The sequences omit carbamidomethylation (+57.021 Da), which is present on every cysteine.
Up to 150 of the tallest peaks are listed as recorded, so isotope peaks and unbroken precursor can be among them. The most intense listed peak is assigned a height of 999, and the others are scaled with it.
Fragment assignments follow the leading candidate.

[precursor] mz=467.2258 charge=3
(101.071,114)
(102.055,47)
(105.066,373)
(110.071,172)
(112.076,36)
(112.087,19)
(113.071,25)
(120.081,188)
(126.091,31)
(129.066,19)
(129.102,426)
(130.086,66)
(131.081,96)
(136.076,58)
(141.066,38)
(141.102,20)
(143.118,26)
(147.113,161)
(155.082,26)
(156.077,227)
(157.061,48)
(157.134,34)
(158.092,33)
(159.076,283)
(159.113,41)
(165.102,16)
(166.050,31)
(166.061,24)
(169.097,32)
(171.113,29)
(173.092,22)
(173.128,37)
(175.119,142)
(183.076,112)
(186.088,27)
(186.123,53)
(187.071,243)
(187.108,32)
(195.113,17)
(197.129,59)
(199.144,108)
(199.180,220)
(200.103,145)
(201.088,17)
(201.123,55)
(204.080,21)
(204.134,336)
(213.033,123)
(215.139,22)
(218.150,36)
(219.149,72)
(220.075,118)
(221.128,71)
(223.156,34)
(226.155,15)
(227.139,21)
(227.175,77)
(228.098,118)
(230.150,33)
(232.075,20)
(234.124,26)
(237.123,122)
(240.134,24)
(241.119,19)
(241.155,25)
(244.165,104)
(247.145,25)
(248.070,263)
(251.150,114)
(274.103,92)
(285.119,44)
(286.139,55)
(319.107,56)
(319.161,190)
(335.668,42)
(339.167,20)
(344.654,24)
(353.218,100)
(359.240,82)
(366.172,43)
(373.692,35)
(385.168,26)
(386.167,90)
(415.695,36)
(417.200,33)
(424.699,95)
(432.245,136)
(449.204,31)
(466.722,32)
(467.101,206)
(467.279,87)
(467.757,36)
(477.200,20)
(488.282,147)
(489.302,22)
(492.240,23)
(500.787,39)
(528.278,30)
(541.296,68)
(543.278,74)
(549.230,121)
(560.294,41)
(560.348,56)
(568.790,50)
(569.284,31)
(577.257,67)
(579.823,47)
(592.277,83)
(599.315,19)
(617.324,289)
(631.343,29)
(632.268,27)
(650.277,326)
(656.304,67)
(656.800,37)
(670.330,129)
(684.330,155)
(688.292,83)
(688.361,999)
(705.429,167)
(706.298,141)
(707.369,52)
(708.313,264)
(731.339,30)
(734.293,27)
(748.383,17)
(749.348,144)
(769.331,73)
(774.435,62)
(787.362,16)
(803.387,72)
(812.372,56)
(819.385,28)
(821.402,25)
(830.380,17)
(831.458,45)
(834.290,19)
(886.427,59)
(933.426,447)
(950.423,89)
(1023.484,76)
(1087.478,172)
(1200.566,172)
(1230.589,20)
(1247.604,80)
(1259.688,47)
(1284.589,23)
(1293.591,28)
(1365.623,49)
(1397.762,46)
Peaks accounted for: 147.11 is y1 +K, 204.13 is y2 +G, 319.16 is y3 +D, 432.25 is y4 +I, 631.34 is y6 +AQ, 688.36 is y7 +G, 803.39 is y8 +D, 950.42 is y9 +M[+15.9949], 1087.48 is y10 +H, 1200.57 is y11 +L, 200.10 is b2 +AQ, 769.33 is b7, 385.17 is b7^2, 129.10 is y1-18, 130.09 is y1-17, 186.12 is y2-18, 187.11 is y2-17, 543.28 is y5-17, 886.43 is y9-64, 1023.48 is y10-64, 592.28 is y11-17^2, 656.30 is y12-17^2, 183.08 is b2-17, 286.14 is IDG internal, 101.07 is immonium Q, 110.07 is immonium H, 656.80 is y12-17^2 M+1
Potential peptides:
- AQLHM[+15.9949]DGAQIDGK (prob. 99%)
PTMs: oxidation on M5 | Share of listed intensity explained: 31% | Backbone bonds with an ion: 10 of 12 | Neutral mass: 1398.656 Da

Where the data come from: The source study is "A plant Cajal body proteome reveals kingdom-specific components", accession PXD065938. The sample derives from Nicotiana benthamiana. The peptides come from proteins digested with trypsin. The software merged each recognised isotope cluster into one peak at charge 1.